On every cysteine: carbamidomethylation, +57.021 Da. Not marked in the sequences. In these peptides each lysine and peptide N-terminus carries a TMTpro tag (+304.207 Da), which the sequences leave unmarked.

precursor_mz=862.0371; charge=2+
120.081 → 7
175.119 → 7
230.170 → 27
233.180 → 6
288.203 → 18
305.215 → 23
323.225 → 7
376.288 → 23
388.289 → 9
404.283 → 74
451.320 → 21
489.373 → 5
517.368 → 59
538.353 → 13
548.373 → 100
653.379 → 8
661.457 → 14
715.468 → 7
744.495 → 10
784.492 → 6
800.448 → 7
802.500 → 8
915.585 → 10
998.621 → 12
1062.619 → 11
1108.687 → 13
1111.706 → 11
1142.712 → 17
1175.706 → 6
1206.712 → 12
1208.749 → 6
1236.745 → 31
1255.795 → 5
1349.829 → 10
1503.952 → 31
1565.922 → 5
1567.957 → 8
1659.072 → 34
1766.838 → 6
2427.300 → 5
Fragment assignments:
ion	m/z
y1	451.320
y2	548.373
y3	661.457
y8	1206.712
b1	404.283
b2	517.368
b4	715.468
b5	802.500
b6	915.585
b7	1062.619
b8	1175.706
y4-CH4SO	744.495
y8-CH4SO	1142.712
y9-CH4SO	1255.795
b5-H2O	784.492
b7-CH4SO	998.621
b8-CH4SO	1111.706
a1	376.288
a2	489.373
cleaved tag	305.215
Likeliest peptide: VLPTSLM(+15.99)LPK
Confidence: almost certain
Modifications: oxidation on M7
Formula: C67[13C]14H141N13[15N]4O20S
Monoisotopic mass: 1722.0611 Da
Matched intensity: 63%
Bonds covered: 8 of 9
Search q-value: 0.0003
From protein: Citramalyl-CoA lyase, mitochondrial (LOC103054680, A0A9F2WG84)
Residues: 41-50
Neutral mass: 1722.060 Da

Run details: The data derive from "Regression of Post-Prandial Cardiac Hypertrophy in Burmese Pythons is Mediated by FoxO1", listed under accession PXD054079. This one is from Python bivittatus. Sample conditions: material: heart ventricle tissue; mixed: pooled feeding timepoints (TMT multiplex). The digestion used trypsin. Instrument used: Q Exactive HF-X. Charge deconvolution was applied to those fragments whose charge was readable.